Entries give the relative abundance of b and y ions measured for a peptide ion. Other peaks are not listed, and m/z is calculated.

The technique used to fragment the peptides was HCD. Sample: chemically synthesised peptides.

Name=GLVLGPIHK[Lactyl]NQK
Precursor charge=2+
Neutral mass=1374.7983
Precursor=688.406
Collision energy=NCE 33
质荷比 & 相对强度 & 归属 \\
147.11 & 0.09 & y(1) \\
171.11 & 0.45 & b(2) \\
270.18 & 0.76 & b(3) \\
275.17 & 0.04 & y(2) \\
383.27 & 0.03 & b(4) \\
389.21 & 0.11 & y(3) \\
420.24 & 0.02 & y(6)^2 \\
440.29 & 0.03 & b(5) \\
468.77 & 0.19 & y(7)^2 \\
497.28 & 0.48 & y(8)^2 \\
537.34 & 0.01 & b(6) \\
553.82 & 0.36 & y(9)^2 \\
589.33 & 0.26 & y(4) \\
603.35 & 0.12 & y(10)^2 \\
659.90 & 0.01 & y(11)^2 \\
726.39 & 0.46 & y(5) \\
787.48 & 0.02 & b(8) \\
839.47 & 0.07 & y(6) \\
936.53 & 0.52 & y(7) \\
987.60 & 0.03 & b(9) \\
993.55 & 1.00 & y(8) \\
1101.64 & 0.03 & b(10) \\
1106.63 & 0.51 & y(9) \\
1205.70 & 0.07 & y(10) \\
1229.70 & 0.03 & b(11) \\
//

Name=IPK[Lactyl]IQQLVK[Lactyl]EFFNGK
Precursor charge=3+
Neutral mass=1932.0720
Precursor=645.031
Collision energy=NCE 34
质荷比 & 相对强度 & 归属 \\
204.13 & 0.21 & y(2) \\
318.18 & 0.38 & y(3) \\
326.71 & 0.40 & b(5)^2 \\
390.73 & 0.20 & b(6)^2 \\
411.26 & 0.59 & b(3) \\
465.25 & 0.44 & y(4) \\
524.34 & 0.42 & b(4) \\
612.31 & 0.51 & y(5) \\
652.40 & 0.63 & b(5) \\
741.36 & 0.42 & y(6) \\
780.46 & 1.00 & b(6) \\
893.55 & 0.39 & b(7) \\
941.47 & 0.91 & y(7) \\
992.61 & 0.22 & b(8) \\
1040.54 & 0.23 & y(8) \\
//

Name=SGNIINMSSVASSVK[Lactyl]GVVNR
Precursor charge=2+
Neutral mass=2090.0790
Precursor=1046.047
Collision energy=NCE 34
质荷比 & 相对强度 & 归属 \\
175.12 & 0.72 & y(1) \\
259.10 & 0.92 & b(3) \\
289.16 & 0.12 & y(2) \\
372.19 & 0.66 & b(4) \\
388.23 & 0.25 & y(3) \\
485.27 & 0.17 & b(5) \\
544.32 & 0.34 & y(5) \\
730.36 & 0.13 & b(7) \\
744.44 & 0.29 & y(6) \\
843.50 & 0.16 & y(7) \\
930.54 & 0.23 & y(8) \\
1017.57 & 0.53 & y(9) \\
1088.61 & 1.00 & y(10) \\
1187.67 & 0.29 & y(11) \\
1274.71 & 0.45 & y(12) \\
1361.74 & 0.98 & y(13) \\
1492.78 & 0.30 & y(14) \\
1606.82 & 0.75 & y(15) \\
1719.91 & 0.29 & y(16) \\
//

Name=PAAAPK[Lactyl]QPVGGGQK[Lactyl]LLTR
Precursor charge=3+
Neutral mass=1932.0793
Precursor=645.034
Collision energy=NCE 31
质荷比 & 相对强度 & 归属 \\
169.10 & 0.11 & b(2) \\
175.12 & 0.12 & y(1) \\
240.13 & 0.19 & b(3) \\
276.17 & 0.14 & y(2) \\
304.67 & 0.32 & b(6)^2 \\
311.17 & 0.43 & b(4) \\
368.70 & 0.23 & b(7)^2 \\
389.25 & 0.10 & y(3) \\
408.22 & 0.06 & b(5) \\
415.76 & 0.01 & y(6)^2 \\
417.23 & 0.08 & b(8)^2 \\
466.76 & 0.01 & b(9)^2 \\
501.29 & 0.03 & y(9)^2 \\
502.33 & 0.13 & y(4) \\
523.79 & 0.01 & b(11)^2 \\
550.82 & 0.02 & y(10)^2 \\
599.35 & 0.32 & y(11)^2 \\
608.34 & 0.23 & b(6) \\
702.45 & 0.10 & y(5) \\
716.38 & 0.03 & b(14)^2 \\
736.40 & 0.40 & b(7) \\
763.44 & 0.01 & y(13)^2 \\
772.93 & 0.01 & b(15)^2 \\
811.96 & 0.01 & y(14)^2 \\
829.47 & 0.02 & b(16)^2 \\
830.51 & 0.03 & y(6) \\
833.45 & 0.01 & b(8) \\
847.48 & 0.01 & y(15)^2 \\
887.53 & 0.05 & y(7) \\
918.52 & 0.01 & y(17)^2 \\
932.52 & 0.04 & b(9) \\
944.55 & 0.17 & y(8) \\
989.54 & 0.02 & b(10) \\
1001.57 & 1.00 & y(9) \\
1046.56 & 0.02 & b(11) \\
1100.64 & 0.07 & y(10) \\
1103.58 & 0.01 & b(12) \\
1197.69 & 0.40 & y(11) \\
1231.64 & 0.01 & b(13) \\
1325.75 & 0.01 & y(12) \\
1431.76 & 0.01 & b(14) \\
1544.84 & 0.01 & b(15) \\
1622.92 & 0.01 & y(14) \\
//

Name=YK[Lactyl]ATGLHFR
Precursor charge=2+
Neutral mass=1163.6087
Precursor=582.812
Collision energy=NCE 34
质荷比 & 相对强度 & 归属 \\
175.12 & 0.15 & y(1) \\
322.19 & 0.06 & y(2) \\
364.19 & 0.19 & b(2) \\
365.70 & 0.01 & y(6)^2 \\
401.22 & 0.01 & y(7)^2 \\
435.22 & 0.07 & b(3) \\
459.25 & 0.07 & y(3) \\
501.28 & 0.07 & y(8)^2 \\
572.33 & 0.02 & y(4) \\
629.35 & 0.13 & y(5) \\
730.40 & 0.32 & y(6) \\
801.44 & 1.00 & y(7) \\
843.44 & 0.01 & b(7) \\
990.50 & 0.01 & b(8) \\
1001.55 & 0.12 & y(8) \\
//

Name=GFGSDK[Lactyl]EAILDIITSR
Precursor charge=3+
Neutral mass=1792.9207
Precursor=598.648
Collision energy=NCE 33
质荷比 & 相对强度 & 归属 \\
175.12 & 0.16 & y(1) \\
205.10 & 0.08 & b(2) \\
238.65 & 0.01 & y(4)^2 \\
262.12 & 0.03 & b(3) \\
262.15 & 0.09 & y(2) \\
295.19 & 0.02 & y(5)^2 \\
349.15 & 0.01 & b(4) \\
363.20 & 0.55 & y(3) \\
397.17 & 0.04 & b(7)^2 \\
432.69 & 0.01 & b(8)^2 \\
464.18 & 0.02 & b(5) \\
476.28 & 0.88 & y(4) \\
589.37 & 0.54 & y(5) \\
664.29 & 0.06 & b(6) \\
704.39 & 1.00 & y(6) \\
793.34 & 0.12 & b(7) \\
817.48 & 0.55 & y(7) \\
864.37 & 0.30 & b(8) \\
930.56 & 0.09 & y(8) \\
977.46 & 0.21 & b(9) \\
1001.60 & 0.07 & y(9) \\
1090.54 & 0.03 & b(10) \\
1130.64 & 0.03 & y(10) \\
1205.57 & 0.09 & b(11) \\
//

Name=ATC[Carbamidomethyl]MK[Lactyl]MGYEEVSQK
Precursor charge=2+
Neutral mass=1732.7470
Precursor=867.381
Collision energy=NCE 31
质荷比 & 相对强度 & 归属 \\
147.11 & 0.26 & y(1) \\
173.09 & 0.21 & b(2) \\
275.17 & 0.06 & y(2) \\
362.20 & 0.67 & y(3) \\
461.27 & 0.22 & y(4) \\
590.31 & 0.27 & y(5) \\
719.36 & 0.51 & y(6) \\
852.34 & 0.12 & b(7) \\
882.42 & 0.09 & y(7) \\
939.44 & 1.00 & y(8) \\
1070.48 & 0.75 & y(9) \\
1270.60 & 0.45 & y(10) \\
1401.64 & 0.17 & y(11) \\
//

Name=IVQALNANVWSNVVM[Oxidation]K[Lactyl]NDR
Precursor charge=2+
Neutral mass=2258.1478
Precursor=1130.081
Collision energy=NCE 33
质荷比 & 相对强度 & 归属 \\
175.12 & 0.53 & y(1) \\
213.16 & 0.29 & b(2) \\
290.15 & 0.11 & y(2) \\
341.22 & 1.00 & b(3) \\
404.19 & 0.30 & y(3) \\
412.26 & 0.94 & b(4) \\
525.34 & 0.14 & b(5) \\
604.30 & 0.34 & y(4) \\
639.38 & 0.07 & b(6) \\
710.42 & 0.21 & b(7) \\
751.34 & 0.33 & y(5) \\
824.46 & 0.08 & b(8) \\
850.41 & 0.29 & y(6) \\
923.53 & 0.11 & b(9) \\
949.48 & 0.17 & y(7) \\
1063.52 & 0.19 & y(8) \\
1150.55 & 0.51 & y(9) \\
1336.63 & 0.85 & y(10) \\
1435.70 & 0.22 & y(11) \\
1549.74 & 0.33 & y(12) \\
1620.78 & 0.17 & y(13) \\
1734.82 & 0.25 & y(14) \\
1847.91 & 0.07 & y(15) \\
1855.97 & 0.08 & b(16) \\
1918.94 & 0.05 & y(16) \\
//

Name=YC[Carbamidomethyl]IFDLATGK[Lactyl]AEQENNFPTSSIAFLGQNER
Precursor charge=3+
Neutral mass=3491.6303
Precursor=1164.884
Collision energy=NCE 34
质荷比 & 相对强度 & 归属 \\
175.12 & 0.36 & y(1) \\
418.20 & 0.12 & y(3) \\
603.28 & 0.63 & y(5) \\
716.37 & 0.22 & y(6) \\
863.44 & 0.51 & y(7) \\
934.47 & 0.50 & y(8) \\
1047.56 & 0.22 & y(9) \\
1134.59 & 0.16 & y(10) \\
1221.62 & 0.15 & y(11) \\
1322.67 & 0.18 & y(12) \\
1419.72 & 1.00 & y(13) \\
//

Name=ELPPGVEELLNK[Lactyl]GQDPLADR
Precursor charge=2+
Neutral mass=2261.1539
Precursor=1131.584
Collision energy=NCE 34
质荷比 & 相对强度 & 归属 \\
175.12 & 0.19 & y(1) \\
243.13 & 0.06 & b(2) \\
290.15 & 0.05 & y(2) \\
340.19 & 0.01 & b(3) \\
361.18 & 0.06 & y(3) \\
474.27 & 0.01 & y(4) \\
571.32 & 1.00 & y(5) \\
593.33 & 0.01 & b(6) \\
686.35 & 0.06 & y(6) \\
722.37 & 0.11 & b(7) \\
814.41 & 0.02 & y(7) \\
851.41 & 0.02 & b(8) \\
871.43 & 0.21 & y(8) \\
951.50 & 0.01 & b(17)^2 \\
961.99 & 0.06 & y(17)^2 \\
964.50 & 0.03 & b(9) \\
1010.52 & 0.65 & y(18)^2 \\
1071.54 & 0.11 & y(9) \\
1185.59 & 0.20 & y(10) \\
1298.67 & 0.15 & y(11) \\
1411.75 & 0.08 & y(12) \\
1540.80 & 0.07 & y(13) \\
1669.84 & 0.08 & y(14) \\
1768.91 & 0.01 & y(15) \\
1825.93 & 0.03 & y(16) \\
1922.98 & 0.06 & y(17) \\
//

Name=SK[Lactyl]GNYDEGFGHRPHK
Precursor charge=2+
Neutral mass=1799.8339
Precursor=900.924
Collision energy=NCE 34
质荷比 & 相对强度 & 归属 \\
284.17 & 0.37 & y(2) \\
288.16 & 0.78 & b(2) \\
345.18 & 0.40 & b(3) \\
381.22 & 0.44 & y(3) \\
537.33 & 0.44 & y(4) \\
674.38 & 0.46 & y(5) \\
935.50 & 0.84 & y(8) \\
1064.54 & 1.00 & y(9) \\
1179.57 & 0.46 & y(10) \\
1342.63 & 0.57 & y(11) \\
1420.62 & 0.47 & b(12) \\
1513.69 & 0.66 & y(13) \\
//

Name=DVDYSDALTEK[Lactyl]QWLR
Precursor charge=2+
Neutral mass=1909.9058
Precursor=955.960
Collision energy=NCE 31
质荷比 & 相对强度 & 归属 \\
175.12 & 1.00 & y(1) \\
215.10 & 0.13 & b(2) \\
288.20 & 0.34 & y(2) \\
330.13 & 0.38 & b(3) \\
474.28 & 0.12 & y(3) \\
493.19 & 0.03 & b(4) \\
516.78 & 0.02 & y(7)^2 \\
580.22 & 0.02 & b(5) \\
602.34 & 0.02 & y(4) \\
719.32 & 0.04 & b(12)^2 \\
766.29 & 0.07 & b(7) \\
802.46 & 0.10 & y(5) \\
812.36 & 0.01 & b(13)^2 \\
931.50 & 0.08 & y(6) \\
1032.55 & 0.17 & y(7) \\
1145.63 & 0.16 & y(8) \\
1216.67 & 0.09 & y(9) \\
1309.58 & 0.04 & b(11) \\
1331.70 & 0.05 & y(10) \\
1418.73 & 0.18 & y(11) \\
1581.79 & 0.01 & y(12) \\
1696.82 & 0.01 & y(13) \\
//